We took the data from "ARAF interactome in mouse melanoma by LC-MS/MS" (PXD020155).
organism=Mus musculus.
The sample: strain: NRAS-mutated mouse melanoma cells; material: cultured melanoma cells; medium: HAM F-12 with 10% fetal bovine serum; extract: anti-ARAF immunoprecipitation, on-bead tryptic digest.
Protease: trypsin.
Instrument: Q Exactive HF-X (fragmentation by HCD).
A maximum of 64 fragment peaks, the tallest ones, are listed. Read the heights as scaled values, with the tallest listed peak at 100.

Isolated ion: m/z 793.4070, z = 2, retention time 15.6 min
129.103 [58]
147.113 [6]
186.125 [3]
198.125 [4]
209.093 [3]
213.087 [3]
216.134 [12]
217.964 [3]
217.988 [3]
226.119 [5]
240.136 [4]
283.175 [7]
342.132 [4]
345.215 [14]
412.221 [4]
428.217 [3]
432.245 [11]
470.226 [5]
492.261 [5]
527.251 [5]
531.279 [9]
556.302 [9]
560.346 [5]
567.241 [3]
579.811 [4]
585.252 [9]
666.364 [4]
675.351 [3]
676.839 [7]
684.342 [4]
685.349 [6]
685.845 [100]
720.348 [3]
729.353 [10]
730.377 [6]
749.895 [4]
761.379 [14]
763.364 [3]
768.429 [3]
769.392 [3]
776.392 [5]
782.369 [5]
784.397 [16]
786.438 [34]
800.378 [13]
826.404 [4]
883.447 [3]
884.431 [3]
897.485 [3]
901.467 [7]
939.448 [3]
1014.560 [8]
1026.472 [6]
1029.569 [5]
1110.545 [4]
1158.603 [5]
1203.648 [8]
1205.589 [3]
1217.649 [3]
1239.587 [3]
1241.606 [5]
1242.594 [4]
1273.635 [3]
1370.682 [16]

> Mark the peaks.
147.113	y1
345.215	y3
432.245	y4
560.346	y5
786.438	y7
901.467	y8
1029.569	y9
1158.603	y10
579.811	y10 2+
1273.635	y11
1370.682	y12
685.845	y12 2+
749.895	y13 2+
216.134	b2
428.217	b4
685.349	b6
800.378	b7
1026.472	b9
1241.606	b11
720.348	b13 2+
129.103	y1-H2O
768.429	y7-H2O
883.447	y8-H2O
884.431	y8-NH3
676.839	y12-H2O 2+
198.125	b2-H2O
782.369	b7-H2O
784.397	parent-H2O 2+
213.087	int PD
342.132	int PDE
470.226	int KPDE
585.252	int PDEKD

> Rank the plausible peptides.
* SKPDEKDPEKSPTK (prob. 99%)

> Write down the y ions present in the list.
y1, y3, y4, y5, y7, y8, y9, y10, y11, y12 and y13.